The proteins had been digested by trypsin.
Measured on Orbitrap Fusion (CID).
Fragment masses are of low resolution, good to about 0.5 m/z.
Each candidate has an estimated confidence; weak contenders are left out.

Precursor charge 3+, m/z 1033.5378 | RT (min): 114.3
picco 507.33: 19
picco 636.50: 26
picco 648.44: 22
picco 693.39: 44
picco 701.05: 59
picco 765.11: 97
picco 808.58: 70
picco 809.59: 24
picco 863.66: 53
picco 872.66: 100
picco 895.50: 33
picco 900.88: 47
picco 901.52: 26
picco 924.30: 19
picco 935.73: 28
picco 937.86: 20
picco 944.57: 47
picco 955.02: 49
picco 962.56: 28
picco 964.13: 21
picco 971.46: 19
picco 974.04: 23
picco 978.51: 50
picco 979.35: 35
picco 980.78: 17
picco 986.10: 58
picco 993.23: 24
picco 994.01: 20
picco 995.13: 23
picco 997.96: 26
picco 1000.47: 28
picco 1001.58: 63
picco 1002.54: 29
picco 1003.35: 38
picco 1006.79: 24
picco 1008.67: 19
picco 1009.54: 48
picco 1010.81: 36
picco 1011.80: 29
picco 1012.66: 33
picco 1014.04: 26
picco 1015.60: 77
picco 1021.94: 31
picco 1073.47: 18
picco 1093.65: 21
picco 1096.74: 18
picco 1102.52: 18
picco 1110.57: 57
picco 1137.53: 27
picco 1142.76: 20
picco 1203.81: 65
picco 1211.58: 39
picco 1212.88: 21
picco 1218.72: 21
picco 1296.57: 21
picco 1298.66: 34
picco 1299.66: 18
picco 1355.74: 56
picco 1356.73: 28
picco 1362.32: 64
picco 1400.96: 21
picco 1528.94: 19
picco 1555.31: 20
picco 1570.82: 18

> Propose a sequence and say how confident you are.
[+229.1629]-K[+229.1629]IAELEEEQSQGSTTNSDWMK[+229.1629] - 99%

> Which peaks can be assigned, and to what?
872.66  b11 2+
765.11  b9 2+
808.58  b10 2+ or y4
1203.81  b18 2+
1362.32  b20 2+
701.05  b8 2+
986.10  b14-H2O 2+
1110.57  y7
1355.74  y10
863.66  b11-H2O 2+
1009.54  y6
900.88  b12 2+
944.57  b13 2+
693.39  y3
1211.58  y8
1298.66  y9
895.50  y5
935.73  b13-H2O 2+
1356.73  y10 M+1
636.50  b7 2+
995.13  b14 2+
1296.57  b19 2+
1400.96  b8
1093.65  b16-H2O 2+ or y7-NH3
1142.76  b6
507.33  y2
1528.94  b9
1570.82  y12
1102.52  b16 2+
1299.66  y9 M+1

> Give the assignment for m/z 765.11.
m/z 765.11 = b9 2+; the first 9 residues (KIAELEEEQ), charge 2+.

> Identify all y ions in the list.
y2, y3, y5, y6, y7, y8, y9, y10 and y12.

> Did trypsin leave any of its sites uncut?
1 skipped, after K1.